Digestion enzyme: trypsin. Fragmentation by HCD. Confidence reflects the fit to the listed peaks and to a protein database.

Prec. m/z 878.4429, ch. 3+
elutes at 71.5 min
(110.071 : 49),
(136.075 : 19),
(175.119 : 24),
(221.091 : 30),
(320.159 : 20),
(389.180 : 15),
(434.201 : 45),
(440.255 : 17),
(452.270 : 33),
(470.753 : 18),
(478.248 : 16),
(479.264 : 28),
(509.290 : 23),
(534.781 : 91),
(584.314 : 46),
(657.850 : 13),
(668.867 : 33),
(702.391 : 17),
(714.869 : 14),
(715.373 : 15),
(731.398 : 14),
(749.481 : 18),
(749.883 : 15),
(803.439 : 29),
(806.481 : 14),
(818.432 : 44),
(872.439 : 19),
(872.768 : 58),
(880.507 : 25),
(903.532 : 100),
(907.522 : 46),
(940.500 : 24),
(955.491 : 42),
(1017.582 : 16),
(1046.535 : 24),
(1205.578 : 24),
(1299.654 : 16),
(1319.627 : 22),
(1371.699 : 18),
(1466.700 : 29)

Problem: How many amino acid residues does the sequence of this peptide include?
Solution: 22 residues in total.

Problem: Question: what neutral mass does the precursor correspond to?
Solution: 2632.307 Da, which is the difference m/z − 1.00728 multiplied by 3.

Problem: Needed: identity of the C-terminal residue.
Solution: Arginine, written R.

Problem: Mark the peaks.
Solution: [(110.071, "immonium H"), (136.075, "immonium Y"), (175.119, "y1"), (470.753, "b8(2+)"), (478.248, "y8(2+)"), (534.781, "b9(2+)"), (584.314, "b10(2+)"), (657.850, "b11(2+)"), (702.391, "b6"), (714.869, "b12(2+)"), (715.373, "b12(2+) M+1"), (731.398, "y6"), (803.439, "b7"), (818.432, "y7"), (872.439, "parent-18(3+)"), (872.768, "parent-17(3+)"), (940.500, "b8"), (955.491, "y8"), (1205.578, "y10"), (1319.627, "y11"), (1466.700, "y12")]

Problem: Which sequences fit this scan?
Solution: RTSPFLTHQVFNSYHSETNIVR (0.99)